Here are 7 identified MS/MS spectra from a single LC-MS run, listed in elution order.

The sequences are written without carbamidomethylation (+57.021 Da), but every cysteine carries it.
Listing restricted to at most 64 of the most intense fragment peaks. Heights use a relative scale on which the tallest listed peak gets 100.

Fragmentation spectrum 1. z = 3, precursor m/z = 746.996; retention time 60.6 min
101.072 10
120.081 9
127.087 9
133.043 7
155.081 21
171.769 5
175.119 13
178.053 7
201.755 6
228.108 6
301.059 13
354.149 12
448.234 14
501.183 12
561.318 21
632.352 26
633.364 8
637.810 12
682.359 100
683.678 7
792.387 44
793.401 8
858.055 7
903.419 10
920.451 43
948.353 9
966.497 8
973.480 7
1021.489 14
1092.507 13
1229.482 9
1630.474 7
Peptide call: GPESCSLGCAQATQCALCLR [strong]
Assigned peaks: 101.072: imm(Q), 127.087: a2, 133.043: imm(C(cam)), 155.081: b2, 175.119: y1, 448.234: y3, 561.318: y4, 632.352: y5, 637.810: y11-17(2+), 792.387: y6, 903.419: y7-17, 920.451: y7, 948.353: b9, 1021.489: y8

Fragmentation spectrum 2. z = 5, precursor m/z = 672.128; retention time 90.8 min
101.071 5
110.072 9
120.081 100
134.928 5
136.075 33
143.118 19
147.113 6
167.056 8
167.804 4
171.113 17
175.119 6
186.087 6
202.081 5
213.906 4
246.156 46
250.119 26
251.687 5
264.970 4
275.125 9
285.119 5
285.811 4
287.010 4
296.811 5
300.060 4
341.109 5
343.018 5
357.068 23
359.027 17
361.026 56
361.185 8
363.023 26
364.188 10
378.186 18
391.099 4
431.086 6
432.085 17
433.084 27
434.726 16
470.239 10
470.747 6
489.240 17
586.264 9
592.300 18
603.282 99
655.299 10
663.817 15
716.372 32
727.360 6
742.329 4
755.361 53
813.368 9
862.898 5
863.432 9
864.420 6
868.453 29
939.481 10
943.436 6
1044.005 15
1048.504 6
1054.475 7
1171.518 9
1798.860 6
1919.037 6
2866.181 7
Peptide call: HHLGFYIANSEGLSSNCHGLLGQFLNQDAR at M+1 [strong]
Assigned peaks: 101.071: imm(Q), 110.072: imm(H), 120.081: imm(F), 136.075: imm(Y), 143.118: internal LG-28, 171.113: internal LG, 175.119: y1, 186.087: internal AN, 202.081: internal NS, 246.156: y2, 275.125: b2, 361.185: y3, 378.186: b6(2+), 434.726: b7(2+), 470.239: b8(2+), 489.240: y4, 586.264: y5-17, 592.300: b5, 603.282: y5, 655.299: b12-17(2+), 663.817: b12(2+), 716.372: y6, 755.361: b6, 863.432: y7, 864.420: b16(2+), 868.453: b7, 939.481: b8, 1044.005: y19(2+), 1048.504: y9

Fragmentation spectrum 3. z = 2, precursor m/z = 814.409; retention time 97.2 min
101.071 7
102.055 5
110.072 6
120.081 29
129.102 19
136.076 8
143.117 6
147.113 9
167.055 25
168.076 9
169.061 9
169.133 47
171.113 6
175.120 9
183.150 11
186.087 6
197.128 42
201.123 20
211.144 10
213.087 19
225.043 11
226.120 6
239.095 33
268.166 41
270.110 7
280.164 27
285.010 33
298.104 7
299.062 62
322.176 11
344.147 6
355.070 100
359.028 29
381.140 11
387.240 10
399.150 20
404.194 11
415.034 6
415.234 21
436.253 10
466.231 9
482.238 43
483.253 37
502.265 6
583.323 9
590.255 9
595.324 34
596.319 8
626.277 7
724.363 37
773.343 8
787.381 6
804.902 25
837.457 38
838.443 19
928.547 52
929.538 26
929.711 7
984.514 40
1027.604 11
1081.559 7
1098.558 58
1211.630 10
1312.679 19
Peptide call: QGETLNFLEIGYSR at M+1 [strong]
Assigned peaks: 101.071: a1, 102.055: imm(E), 120.081: imm(F), 136.076: imm(Y), 168.076: b2-18, 169.061: b2-17, 175.120: y1, 186.087: b2, 298.104: b3-17, 399.150: b4-17, 482.238: y4, 595.324: y5, 626.277: b6-17, 724.363: y6, 773.343: b7-17, 804.902: precursor-18(2+), 837.457: y7, 984.514: y8, 1098.558: y9, 1211.630: y10, 1312.679: y11

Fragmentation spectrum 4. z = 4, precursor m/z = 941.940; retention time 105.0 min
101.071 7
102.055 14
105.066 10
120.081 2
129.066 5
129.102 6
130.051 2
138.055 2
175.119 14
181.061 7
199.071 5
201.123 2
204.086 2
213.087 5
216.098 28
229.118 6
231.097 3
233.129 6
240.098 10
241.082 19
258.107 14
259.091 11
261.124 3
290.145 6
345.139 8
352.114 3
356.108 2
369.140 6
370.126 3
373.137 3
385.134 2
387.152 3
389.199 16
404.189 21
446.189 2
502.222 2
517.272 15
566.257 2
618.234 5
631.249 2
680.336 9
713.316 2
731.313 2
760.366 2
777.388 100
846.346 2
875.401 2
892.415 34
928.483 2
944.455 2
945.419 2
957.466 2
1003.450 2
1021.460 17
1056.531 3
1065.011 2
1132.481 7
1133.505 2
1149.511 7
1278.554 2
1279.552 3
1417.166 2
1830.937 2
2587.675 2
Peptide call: SQETGDLDVGGLQETDKIIEVEEEQEDPYLNDR at M+1 [strong]
Assigned peaks: 101.071: imm(Q), 102.055: imm(E), 175.119: y1, 199.071: b2-17, 201.123: internal DL-28, 213.087: internal DP, 216.098: b2, 229.118: internal DL, 231.097: internal ET, 233.129: internal PY-28, 240.098: internal QE-18, 241.082: internal EE-18, 258.107: internal QE, 259.091: internal EE, 261.124: internal PY, 290.145: y2, 345.139: b3, 369.140: internal EEQ-18, 373.137: internal QED, 387.152: internal EEQ, 389.199: y6(2+), 404.189: y3, 446.189: b4, 502.222: y8-18(2+), 517.272: y4, 566.257: y9-18(2+), 618.234: b6, 680.336: y5, 713.316: b7-18, 731.313: b7, 760.366: y6-17, 777.388: y6, 846.346: b8, 875.401: y7-17, 892.415: y7, 945.419: b9, 1003.450: y8-18, 1021.460: y8, 1065.011: b20(2+), 1132.481: y9-17, 1149.511: y9, 1278.554: y10, 1279.552: y10 isotope

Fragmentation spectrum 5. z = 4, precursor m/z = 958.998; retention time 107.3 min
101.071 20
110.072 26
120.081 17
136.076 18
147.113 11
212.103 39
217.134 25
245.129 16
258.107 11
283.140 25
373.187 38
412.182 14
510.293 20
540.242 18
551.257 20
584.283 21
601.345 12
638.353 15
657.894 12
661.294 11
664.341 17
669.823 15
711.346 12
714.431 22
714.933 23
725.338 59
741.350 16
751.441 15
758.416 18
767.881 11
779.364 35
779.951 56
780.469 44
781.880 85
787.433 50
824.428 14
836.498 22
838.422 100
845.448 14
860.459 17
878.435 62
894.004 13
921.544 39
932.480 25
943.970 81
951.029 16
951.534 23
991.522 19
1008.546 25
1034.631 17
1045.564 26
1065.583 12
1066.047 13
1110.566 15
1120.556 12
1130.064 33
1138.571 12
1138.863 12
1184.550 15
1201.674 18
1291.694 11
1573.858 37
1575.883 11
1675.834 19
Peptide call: DGVTRPDSEVQHQLLPNPFQPGQEQLGLLQSYLK at M+1 [strong]
Assigned peaks: 101.071: imm(Q), 110.072: imm(H), 120.081: imm(F), 136.076: imm(Y), 147.113: y1, 212.103: internal PN, 217.134: internal PF-28, 245.129: internal PF, 258.107: internal QE, 283.140: internal QPG, 373.187: internal PFQ, 412.182: internal PGQE, 510.293: y4, 540.242: internal PGQEQ, 584.283: internal PNPFQ, 638.353: y5, 725.338: b13(2+), 741.350: b7, 751.441: y6, 781.880: b14(2+), 787.433: y14(2+), 838.422: b15(2+), 878.435: b16-17(2+), 921.544: y8, 943.970: b17(2+), 1034.631: y9, 1066.047: b19(2+), 1130.064: b20(2+), 1184.550: b11, 1573.858: y14, 1675.834: b15

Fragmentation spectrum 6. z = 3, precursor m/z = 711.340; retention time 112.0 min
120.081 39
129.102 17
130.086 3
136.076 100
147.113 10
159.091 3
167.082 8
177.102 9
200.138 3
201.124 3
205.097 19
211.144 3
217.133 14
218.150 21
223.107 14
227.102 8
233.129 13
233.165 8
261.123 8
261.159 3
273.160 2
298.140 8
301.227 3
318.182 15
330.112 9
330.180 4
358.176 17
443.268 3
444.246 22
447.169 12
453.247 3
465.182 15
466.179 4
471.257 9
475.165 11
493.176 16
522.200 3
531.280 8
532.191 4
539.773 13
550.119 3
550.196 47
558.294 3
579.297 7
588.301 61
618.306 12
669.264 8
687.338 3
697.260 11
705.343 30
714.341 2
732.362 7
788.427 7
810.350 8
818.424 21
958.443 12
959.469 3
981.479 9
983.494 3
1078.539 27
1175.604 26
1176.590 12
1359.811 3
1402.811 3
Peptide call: [-17.0265]-QMSYGFLFPPYLSSSPEAK [very strong]
Assigned peaks: 120.081: imm(F), 129.102: y1-18, 130.086: y1-17, 136.076: imm(Y), 147.113: y1, 177.102: internal GF-28, 200.138: y2-18, 201.124: y2-17, 205.097: internal GF, 218.150: y2, 227.102: internal PE, 233.129: internal PY-28, 233.165: internal FL-28, 261.123: internal PY, 261.159: internal FL, 298.140: internal PEA, 318.182: internal GFL, 330.112: b3, 358.176: internal PPY, 444.246: y4, 465.182: a4, 471.257: internal PPYL, 475.165: b4-18, 493.176: b4, 522.200: a5, 531.280: y5, 532.191: b5-18, 539.773: y10(2+), 550.196: b5, 558.294: internal PPYLS, 579.297: y11-18(2+), 588.301: y11(2+), 618.306: y6, 687.338: y7-18, 697.260: b6, 705.343: y7, 810.350: b7, 818.424: y8, 981.479: y9, 1078.539: y10, 1175.604: y11

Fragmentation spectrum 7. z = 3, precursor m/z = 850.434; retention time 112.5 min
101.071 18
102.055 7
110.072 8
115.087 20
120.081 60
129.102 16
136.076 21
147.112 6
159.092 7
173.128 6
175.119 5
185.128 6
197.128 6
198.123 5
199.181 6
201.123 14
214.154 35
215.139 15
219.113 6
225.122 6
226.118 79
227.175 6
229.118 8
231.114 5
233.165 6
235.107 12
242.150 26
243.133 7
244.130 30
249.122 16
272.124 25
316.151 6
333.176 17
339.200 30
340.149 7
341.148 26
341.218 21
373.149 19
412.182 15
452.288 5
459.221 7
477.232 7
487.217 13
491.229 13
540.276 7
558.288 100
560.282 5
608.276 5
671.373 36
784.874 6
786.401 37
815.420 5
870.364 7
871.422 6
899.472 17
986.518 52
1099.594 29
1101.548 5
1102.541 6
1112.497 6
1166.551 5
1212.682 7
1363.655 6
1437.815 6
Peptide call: ELDFMSFLEPQIISIDLPQDAK [very strong]
Assigned peaks: 101.071: imm(Q), 102.055: a1, 120.081: imm(F), 129.102: y1-18, 147.112: y1, 198.123: internal PQ-28, 199.181: internal II-28, 201.123: y2-17, 214.154: internal QI-28, 215.139: a2, 225.122: b2-18, 226.118: internal PQ, 227.175: internal II, 229.118: internal LD, 235.107: internal SF, 242.150: internal QI, 243.133: b2, 316.151: y3-17, 333.176: y3, 339.200: internal PQI, 340.149: b3-18, 341.148: internal PQD, 412.182: internal PQDA, 452.288: internal PQII, 477.232: internal SFLE, 487.217: b4-18, 540.276: y5-18, 558.288: y5, 671.373: y6, 786.401: y7, 870.364: b7, 899.472: y8, 986.518: y9, 1099.594: y10, 1112.497: b9, 1212.682: y11, 1437.815: y13

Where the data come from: Sample from Homo sapiens. Label-free quantitative proteomics of cerebrospinal fluid from patients with neuronopathic (type 3) Gaucher disease compared with age-matched controls, to find markers of brain pathology. Each subject's CSF was injected in technical triplicate. Sample conditions: material: cerebrospinal fluid; method: label-free nanoLC-MS/MS, Q Exactive DDA Top12. The method of fragmentation was HCD.